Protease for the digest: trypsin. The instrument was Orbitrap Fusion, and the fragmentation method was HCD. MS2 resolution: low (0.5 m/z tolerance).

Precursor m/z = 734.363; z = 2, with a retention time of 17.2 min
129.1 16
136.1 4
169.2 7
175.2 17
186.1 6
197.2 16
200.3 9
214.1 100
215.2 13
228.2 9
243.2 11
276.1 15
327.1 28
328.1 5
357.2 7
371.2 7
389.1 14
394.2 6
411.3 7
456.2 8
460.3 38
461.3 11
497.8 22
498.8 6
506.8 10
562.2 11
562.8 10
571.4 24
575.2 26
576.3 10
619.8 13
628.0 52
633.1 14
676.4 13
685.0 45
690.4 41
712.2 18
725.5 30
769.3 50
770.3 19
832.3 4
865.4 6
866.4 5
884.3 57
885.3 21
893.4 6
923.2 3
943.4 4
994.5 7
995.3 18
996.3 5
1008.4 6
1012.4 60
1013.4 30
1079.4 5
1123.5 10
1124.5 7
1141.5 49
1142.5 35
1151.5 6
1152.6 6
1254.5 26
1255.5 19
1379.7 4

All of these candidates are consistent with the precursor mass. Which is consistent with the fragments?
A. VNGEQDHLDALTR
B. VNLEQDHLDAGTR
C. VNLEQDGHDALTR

C
b and y ions matched to peaks: 12 for A, 14 for B and 22 for C.

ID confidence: 85%
Alternative assignments: VNIEQDGHDALTR, 15%
Fragment matches (best match):
mz,ion
175.2,y1
186.1,a2
197.2,b2-17
214.1,b2
276.1,y2
327.1,b3
371.2,y3-18
389.1,y3
456.2,b4
460.3,y4
461.3,y4 13C
497.8,y9-18^2
506.8,y9^2
562.2,y10-18^2
571.4,y10^2
575.2,y5
576.3,y5 13C
628.0,y11^2
685.0,y12^2
712.2,y6
725.5,p-18^2
769.3,y7
770.3,y7 13C
865.4,a8
884.3,y8
885.3,y8 13C
893.4,b8
994.5,y9-18
995.3,y9-17
996.3,y9-17 13C
1008.4,b9
1012.4,y9
1013.4,y9 13C
1079.4,b10
1123.5,y10-18
1141.5,y10
1142.5,y10 13C
1254.5,y11
1255.5,y11 13C